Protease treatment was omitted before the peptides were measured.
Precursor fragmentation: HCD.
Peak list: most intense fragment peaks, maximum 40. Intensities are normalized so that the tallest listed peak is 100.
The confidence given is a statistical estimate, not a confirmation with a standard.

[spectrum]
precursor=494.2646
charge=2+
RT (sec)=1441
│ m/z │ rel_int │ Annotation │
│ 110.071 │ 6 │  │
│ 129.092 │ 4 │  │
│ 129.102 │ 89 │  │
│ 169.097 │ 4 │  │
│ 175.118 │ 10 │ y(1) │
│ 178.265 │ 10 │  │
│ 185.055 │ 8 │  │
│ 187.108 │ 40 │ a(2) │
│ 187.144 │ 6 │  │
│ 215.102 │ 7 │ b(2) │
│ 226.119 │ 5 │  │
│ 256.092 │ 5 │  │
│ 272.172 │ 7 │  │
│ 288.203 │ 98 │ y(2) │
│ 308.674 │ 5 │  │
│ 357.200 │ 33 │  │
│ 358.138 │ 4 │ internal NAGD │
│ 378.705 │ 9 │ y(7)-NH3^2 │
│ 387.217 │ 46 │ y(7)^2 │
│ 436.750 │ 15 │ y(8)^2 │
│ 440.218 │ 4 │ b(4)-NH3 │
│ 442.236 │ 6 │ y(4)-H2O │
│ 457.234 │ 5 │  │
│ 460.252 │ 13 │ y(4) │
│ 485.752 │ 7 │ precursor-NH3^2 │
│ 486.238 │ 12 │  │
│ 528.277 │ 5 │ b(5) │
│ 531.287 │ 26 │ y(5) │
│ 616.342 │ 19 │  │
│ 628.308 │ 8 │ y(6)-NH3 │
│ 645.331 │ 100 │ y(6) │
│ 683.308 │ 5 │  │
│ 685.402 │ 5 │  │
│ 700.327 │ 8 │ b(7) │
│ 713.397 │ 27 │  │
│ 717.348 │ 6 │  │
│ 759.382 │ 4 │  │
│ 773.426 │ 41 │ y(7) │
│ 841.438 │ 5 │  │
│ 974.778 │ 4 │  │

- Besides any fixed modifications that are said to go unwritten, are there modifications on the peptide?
  No, nothing to report.

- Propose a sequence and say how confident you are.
  DVKNAGDLR, confident

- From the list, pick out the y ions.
  y1, y2, y4, y5, y6, y7 and y8.

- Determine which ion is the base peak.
  The ion observed at m/z 645.331 is y(6). It represents the last 6 residues (NAGDLR), charge 1+.

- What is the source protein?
  EKC/KEOPS complex subunit TPRKB (TPRKB, Q9Y3C4), residues 22 to 30.